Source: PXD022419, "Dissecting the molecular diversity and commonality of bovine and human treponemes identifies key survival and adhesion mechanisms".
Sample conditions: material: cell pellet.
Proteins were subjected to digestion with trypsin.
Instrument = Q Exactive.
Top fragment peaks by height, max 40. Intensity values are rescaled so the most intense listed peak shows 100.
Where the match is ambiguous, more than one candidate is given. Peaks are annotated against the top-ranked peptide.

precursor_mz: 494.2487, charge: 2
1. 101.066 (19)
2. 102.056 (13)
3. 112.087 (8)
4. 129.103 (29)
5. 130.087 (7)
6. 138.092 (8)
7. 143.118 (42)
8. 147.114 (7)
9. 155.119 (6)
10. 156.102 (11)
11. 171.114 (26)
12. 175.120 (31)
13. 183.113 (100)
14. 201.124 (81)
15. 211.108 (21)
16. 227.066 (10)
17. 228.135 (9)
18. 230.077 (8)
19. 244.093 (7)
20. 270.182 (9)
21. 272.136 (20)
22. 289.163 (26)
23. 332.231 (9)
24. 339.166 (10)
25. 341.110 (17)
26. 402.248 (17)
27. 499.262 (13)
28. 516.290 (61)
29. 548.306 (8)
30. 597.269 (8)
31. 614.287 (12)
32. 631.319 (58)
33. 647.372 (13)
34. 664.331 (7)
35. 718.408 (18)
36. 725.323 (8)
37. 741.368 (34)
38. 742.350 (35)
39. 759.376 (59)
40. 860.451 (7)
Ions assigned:
175.120 y1 +R
289.163 y2 +N
402.248 y3 +L
516.290 y4 +N
631.319 y5 +D
759.376 y6 +Q
272.136 y2-NH3
499.262 y4-NH3
614.287 y5-NH3
741.368 y6-H2O
742.350 y6-NH3
211.108 b2-H2O
339.166 b3-H2O
102.056 a1
201.124 a2
228.135 internal VQ
230.077 internal DN
244.093 internal QD
112.087 imm(R-NH3)
Sequence: EVQDNLNR
Probability: 0.99
Chemical formula: C39H66N14O16 | Calculated monoisotopic mass: 986.4781 Da | Intensity explained: 59% | Cleavages seen: 6 of 7 | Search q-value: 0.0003 | Protein match: Pyruvate, phosphate dikinase (ppdK, A0A0B7GVS2) | Location: 70-77 | Order not shown by the fragments: E1-V2
Probably co-isolated: GIVAVTDKGK [z=2] - y1 147.114, b2 171.114, b3 270.182, y3 332.231, y5 548.306, y6 647.372, y7 718.408